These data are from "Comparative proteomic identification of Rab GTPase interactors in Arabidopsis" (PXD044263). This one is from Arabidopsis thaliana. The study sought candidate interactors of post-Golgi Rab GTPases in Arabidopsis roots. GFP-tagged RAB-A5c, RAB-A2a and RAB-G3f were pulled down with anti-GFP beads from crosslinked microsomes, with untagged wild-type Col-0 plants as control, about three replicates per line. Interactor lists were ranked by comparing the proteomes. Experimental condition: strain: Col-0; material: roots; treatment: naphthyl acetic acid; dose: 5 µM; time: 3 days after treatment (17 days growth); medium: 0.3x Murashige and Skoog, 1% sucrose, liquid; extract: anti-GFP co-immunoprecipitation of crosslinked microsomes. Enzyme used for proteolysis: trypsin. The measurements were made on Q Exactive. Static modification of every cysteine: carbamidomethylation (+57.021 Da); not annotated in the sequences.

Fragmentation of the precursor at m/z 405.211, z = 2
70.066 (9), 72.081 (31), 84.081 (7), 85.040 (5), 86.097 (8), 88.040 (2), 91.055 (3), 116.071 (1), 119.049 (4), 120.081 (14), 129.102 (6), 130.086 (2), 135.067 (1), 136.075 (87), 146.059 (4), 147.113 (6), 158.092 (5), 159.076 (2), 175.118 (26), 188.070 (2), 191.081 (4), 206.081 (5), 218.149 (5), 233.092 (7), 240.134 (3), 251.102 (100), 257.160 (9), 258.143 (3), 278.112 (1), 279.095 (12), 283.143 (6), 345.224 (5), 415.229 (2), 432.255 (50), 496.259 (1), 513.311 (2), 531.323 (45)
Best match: DYVSAVR (confidence 98%)
PTMs: none; Molecular formula: C35H56N10O12; Theoretical neutral mass: 808.4079 Da; Share of listed intensity explained: 79%; Bonds covered: 4 of 6; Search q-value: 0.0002; Stretches of unproven order: D1-Y2, A5-V6
Assigned peaks:
| m/z | ion |
|---|---|
| 72.081 | immonium V |
| 88.040 | a1 |
| 136.075 | immonium Y |
| 158.092 | y1-NH3 |
| 159.076 | internal SA |
| 175.118 | y1 |
| 240.134 | internal VSA-H2O |
| 251.102 | a2 |
| 257.160 | y2-NH3 |
| 258.143 | internal VSA |
| 279.095 | b2 |
| 345.224 | y3 |
| 415.229 | y4-NH3 |
| 432.255 | y4 |
| 513.311 | y5-H2O |
| 531.323 | y5 |